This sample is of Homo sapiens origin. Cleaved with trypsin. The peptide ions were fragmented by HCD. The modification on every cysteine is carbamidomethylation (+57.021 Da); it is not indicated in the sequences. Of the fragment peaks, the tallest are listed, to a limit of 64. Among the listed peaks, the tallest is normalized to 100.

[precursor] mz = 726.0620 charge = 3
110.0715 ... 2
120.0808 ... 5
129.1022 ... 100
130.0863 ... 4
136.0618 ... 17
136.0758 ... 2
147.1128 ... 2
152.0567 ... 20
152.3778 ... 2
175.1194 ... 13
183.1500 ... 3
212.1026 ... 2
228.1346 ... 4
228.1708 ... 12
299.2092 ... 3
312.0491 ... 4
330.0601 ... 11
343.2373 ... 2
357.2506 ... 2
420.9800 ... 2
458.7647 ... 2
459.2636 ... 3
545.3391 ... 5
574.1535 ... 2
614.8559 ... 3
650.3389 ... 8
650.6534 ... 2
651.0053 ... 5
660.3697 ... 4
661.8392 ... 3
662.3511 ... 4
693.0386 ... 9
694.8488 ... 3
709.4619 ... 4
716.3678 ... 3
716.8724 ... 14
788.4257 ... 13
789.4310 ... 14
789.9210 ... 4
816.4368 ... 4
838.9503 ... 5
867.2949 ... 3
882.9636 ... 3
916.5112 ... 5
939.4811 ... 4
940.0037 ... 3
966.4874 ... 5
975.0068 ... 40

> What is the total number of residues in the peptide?
Residues: 18.

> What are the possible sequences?
VKANSVKQEFEKQDELKR
ID confidence: 99%

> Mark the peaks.
120.08 -> F immonium | 175.12 -> y1 | 228.17 -> b2 | 299.21 -> b3 | 458.76 -> y7(2+) | 459.26 -> y7(2+)+i | 545.34 -> y4 | 650.34 -> y16(3+) | 660.37 -> y5 | 693.04 -> y17(3+) | 716.37 -> y11-H2O(2+) | 788.43 -> y6 | 789.43 -> y12(2+) | 816.44 -> b14(2+) | 838.95 -> y13(2+) | 916.51 -> y7 | 939.48 -> y15(2+) | 966.49 -> y16-NH3(2+) | 975.01 -> y16(2+)